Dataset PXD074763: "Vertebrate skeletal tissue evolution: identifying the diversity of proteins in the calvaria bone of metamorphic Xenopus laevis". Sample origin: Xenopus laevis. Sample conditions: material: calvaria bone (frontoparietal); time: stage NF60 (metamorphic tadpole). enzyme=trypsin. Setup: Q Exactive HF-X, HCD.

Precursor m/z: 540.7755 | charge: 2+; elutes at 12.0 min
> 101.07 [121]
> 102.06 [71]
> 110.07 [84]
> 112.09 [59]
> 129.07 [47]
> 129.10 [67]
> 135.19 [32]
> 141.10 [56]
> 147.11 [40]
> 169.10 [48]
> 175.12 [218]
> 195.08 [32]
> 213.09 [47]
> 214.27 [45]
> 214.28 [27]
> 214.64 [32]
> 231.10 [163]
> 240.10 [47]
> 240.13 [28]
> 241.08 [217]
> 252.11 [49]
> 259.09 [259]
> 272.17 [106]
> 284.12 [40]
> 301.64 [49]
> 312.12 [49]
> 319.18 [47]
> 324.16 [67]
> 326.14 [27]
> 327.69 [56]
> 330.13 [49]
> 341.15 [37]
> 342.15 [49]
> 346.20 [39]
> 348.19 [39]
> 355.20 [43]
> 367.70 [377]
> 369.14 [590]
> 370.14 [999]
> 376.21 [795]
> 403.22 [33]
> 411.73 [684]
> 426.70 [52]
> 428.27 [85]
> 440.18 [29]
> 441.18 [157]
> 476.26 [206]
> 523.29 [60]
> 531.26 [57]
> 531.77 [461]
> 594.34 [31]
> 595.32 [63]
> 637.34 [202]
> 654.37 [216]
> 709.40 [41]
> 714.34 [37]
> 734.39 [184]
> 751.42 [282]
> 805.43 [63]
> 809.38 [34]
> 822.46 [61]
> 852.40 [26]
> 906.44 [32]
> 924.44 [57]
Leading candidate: EEAPPERPR 99%
Matched intensity: 62%; Bond coverage: 7 of 8; Residues the ladder does not order: P5-E6
Assignments: y1 175.12; y2 272.17; y3 428.27; y5 654.37; y5^2 327.69; y6 751.42; y6^2 376.21; y7 822.46; y7^2 411.73; y8^2 476.26; b2 259.09; b3 330.13; b7 809.38; b8 906.44; y5-17 637.34; y5-17^2 319.18; y6-17 734.39; y6-17^2 367.70; y7-17 805.43; y7-17^2 403.22; b2-18 241.08; b3-18 312.12; a1 102.06; a2 231.10; p-18^2 531.77; internal AP-28 141.10; internal AP 169.10; internal PPE 324.16; immonium R-17 112.09